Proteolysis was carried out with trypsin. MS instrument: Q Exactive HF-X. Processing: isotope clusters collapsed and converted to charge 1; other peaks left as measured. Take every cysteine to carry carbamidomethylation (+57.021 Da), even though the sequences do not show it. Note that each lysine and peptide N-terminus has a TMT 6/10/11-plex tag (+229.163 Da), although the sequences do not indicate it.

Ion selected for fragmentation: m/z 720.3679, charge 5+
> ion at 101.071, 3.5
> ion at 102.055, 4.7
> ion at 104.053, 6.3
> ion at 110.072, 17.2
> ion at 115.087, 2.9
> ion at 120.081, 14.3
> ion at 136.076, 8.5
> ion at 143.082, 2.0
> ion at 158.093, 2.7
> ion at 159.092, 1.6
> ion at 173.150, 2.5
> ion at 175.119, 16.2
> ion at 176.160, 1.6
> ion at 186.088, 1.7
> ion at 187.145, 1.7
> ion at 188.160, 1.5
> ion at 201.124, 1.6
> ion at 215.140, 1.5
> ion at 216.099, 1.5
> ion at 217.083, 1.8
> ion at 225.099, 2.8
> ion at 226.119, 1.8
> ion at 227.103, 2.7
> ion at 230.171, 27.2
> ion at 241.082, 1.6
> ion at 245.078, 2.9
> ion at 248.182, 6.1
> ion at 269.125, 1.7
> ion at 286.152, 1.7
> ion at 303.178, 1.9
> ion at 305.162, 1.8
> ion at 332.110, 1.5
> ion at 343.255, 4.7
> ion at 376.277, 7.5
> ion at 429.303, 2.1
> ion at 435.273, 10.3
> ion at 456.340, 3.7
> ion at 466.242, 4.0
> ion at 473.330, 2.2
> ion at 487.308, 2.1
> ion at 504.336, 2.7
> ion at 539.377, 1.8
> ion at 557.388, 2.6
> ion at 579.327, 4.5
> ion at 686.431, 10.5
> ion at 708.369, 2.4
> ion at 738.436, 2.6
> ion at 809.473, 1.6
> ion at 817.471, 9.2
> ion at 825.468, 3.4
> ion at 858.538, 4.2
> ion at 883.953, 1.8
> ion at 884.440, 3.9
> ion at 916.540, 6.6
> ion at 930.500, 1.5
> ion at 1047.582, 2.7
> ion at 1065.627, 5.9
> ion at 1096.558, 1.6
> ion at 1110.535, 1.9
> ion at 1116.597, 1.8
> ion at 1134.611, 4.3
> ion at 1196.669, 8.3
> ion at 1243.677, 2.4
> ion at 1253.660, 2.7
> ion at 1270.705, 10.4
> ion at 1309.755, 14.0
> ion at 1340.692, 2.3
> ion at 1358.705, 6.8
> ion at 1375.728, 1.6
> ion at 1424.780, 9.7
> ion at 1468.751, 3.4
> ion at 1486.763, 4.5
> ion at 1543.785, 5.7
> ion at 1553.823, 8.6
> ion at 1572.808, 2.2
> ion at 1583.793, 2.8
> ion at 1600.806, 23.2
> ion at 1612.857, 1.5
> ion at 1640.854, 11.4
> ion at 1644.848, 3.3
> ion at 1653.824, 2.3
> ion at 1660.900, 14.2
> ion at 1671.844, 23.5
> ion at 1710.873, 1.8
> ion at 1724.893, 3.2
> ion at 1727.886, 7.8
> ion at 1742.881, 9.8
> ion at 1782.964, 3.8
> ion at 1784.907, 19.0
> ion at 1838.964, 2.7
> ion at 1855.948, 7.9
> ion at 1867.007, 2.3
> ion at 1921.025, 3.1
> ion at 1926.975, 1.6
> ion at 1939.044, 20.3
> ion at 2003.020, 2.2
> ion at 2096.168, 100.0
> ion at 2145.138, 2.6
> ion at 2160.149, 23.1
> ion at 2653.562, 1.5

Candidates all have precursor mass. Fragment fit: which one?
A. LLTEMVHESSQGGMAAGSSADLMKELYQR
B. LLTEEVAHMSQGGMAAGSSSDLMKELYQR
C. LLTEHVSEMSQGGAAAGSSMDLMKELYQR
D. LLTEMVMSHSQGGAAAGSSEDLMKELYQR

D.

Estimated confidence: 0.99
Labelled peaks: y1 = 175.12, y2 = 303.18, y3 = 466.24, y4 = 579.33, y5 = 708.37, y6 = 1065.63, y7 = 1196.67, y8 = 1309.76, y9 = 1424.78, y10 = 1553.82, y11 = 1640.85, y12 = 1727.89, y13 = 1784.91, y14 = 1855.95, y15 = 1926.98, b1 = 343.26, b2 = 456.34, b3 = 557.39, b4 = 686.43, b5 = 817.47, b6 = 916.54, b7 = 1047.58, b8 = 1134.61, b10 = 1358.71, b11 = 1486.76, b12 = 1543.79, b13 = 1600.81, b14 = 1671.84, b15 = 1742.88, y1-NH3 = 158.09, y2-NH3 = 286.15, y12-NH3 = 1710.87, y13-H2O^2 = 883.95, y13-NH3^2 = 884.44, b3-H2O = 539.38, b8-H2O = 1116.60, b9-H2O = 1253.66, b10-H2O = 1340.69, b11-H2O = 1468.75, b13-NH3 = 1583.79, b14-H2O = 1653.82, a13 = 1572.81, int(AA-CO) = 115.09, int(AA) = 143.08, int(QG) = 186.09, int(LT-CO) = 187.15, int(LT) = 215.14, int(SQ) = 216.10, int(SE) = 217.08, int(SH) = 225.10, int(ED) = 245.08, int(SED) = 332.11, int(KE) = 487.31, immonium Q = 101.07, immonium E = 102.06, immonium M = 104.05, immonium H = 110.07, immonium Y = 136.08, whole tag = 230.17